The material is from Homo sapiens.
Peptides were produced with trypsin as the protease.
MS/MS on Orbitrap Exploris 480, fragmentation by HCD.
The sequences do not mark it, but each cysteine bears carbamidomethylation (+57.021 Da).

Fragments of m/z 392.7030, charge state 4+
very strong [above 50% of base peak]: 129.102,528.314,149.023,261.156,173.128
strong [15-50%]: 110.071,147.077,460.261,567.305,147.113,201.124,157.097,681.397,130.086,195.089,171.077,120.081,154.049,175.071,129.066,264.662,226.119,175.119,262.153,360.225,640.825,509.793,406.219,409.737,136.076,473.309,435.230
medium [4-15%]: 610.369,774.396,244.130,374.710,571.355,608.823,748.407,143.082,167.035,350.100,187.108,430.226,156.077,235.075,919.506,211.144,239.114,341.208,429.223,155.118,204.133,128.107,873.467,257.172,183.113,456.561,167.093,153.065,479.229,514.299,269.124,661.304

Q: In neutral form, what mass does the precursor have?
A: (m/z − 1.00728) × 4 = 1566.783 Da.

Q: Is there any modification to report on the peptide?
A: Yes. Modification entry: oxidation on M4.

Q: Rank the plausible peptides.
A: LSSM[Oxidation]DVTHAHLVNK
Est. probability: 99%

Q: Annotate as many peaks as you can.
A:
  129.10 y1-H2O
  261.16 y2
  173.13 a2
  110.07 H immonium
  460.26 y8 2+
  567.31 y10 2+
  147.11 y1
  201.12 b2
  681.40 y6
  130.09 y1-NH3
  360.23 y3
  640.83 y11 2+
  509.79 y9 2+
  409.74 y7 2+
  473.31 y4
  610.37 y5
  244.13 y2-NH3
  608.82 y11-CH4SO 2+
  350.10 internal SM[Oxidation]D
  919.51 y8
  341.21 y6 2+
  183.11 b2-H2O
  456.56 y12 3+

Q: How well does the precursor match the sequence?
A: Using the theoretical m/z of 392.7029, one obtains an error of +0.3 ppm.

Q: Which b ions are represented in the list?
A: b2.

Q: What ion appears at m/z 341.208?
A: That's y6 2+ at m/z 341.208, in other words the last 6 residues (AHLVNK), charge 2+.